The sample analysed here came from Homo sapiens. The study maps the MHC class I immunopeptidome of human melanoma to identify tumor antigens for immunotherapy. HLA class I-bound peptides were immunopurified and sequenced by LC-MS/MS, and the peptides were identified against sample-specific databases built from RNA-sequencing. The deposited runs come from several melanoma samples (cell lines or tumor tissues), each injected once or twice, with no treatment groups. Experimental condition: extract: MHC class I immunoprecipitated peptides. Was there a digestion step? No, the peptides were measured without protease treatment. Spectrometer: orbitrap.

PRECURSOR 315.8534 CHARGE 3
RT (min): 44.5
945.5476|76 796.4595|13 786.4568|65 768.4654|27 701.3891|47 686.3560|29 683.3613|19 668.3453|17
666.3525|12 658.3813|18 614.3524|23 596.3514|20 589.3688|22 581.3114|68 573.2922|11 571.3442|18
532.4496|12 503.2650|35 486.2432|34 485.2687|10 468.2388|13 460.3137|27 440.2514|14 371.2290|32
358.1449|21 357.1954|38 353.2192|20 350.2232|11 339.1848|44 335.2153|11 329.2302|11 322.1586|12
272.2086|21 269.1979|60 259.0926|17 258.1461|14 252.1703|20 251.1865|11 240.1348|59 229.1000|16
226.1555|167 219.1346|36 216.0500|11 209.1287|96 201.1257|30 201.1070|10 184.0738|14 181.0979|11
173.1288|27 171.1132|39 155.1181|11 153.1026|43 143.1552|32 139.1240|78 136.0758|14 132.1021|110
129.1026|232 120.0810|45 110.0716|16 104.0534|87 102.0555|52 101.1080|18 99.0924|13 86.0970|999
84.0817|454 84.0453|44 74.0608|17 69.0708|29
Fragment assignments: Imm-E-H2O at 84.0453 | Imm-K-NH3 at 84.0817 | Imm-L/I at 86.0970 | a1 at 101.1080 | Imm-E at 102.0555 | Imm-M at 104.0534 | y1 at 132.1021 | int. PM-CO at 201.1070 | y2-H2O at 201.1257 | b2-NH3 at 209.1287 | y2 at 219.1346 | b2 at 226.1555 | int. PM at 229.1000 | int. EK-H2O at 240.1348 | int. EK at 258.1461 | b3-H2O at 339.1848 | int. EKI-H2O at 353.2192 | b3 at 357.1954 | int. PME at 358.1449 | int. EKI at 371.2290 | y4 at 460.3137 | b4 at 486.2432 | y5-H2O at 571.3442 | int. PMEKIS at 686.3560 | precursor at 945.5476
Assignment: KPMEKISL
Conf.: near certain, 99%
Molecular formula: C42H76N10O12S
Theoretical neutral mass: 944.5365 Da
Intensity explained: 67%
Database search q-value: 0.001
Protein: DBIRD complex subunit ZNF326 (ZNF326, Q5BKZ1)
Organism: Homo sapiens
Order not shown by the fragments: K1-P2, K5-I6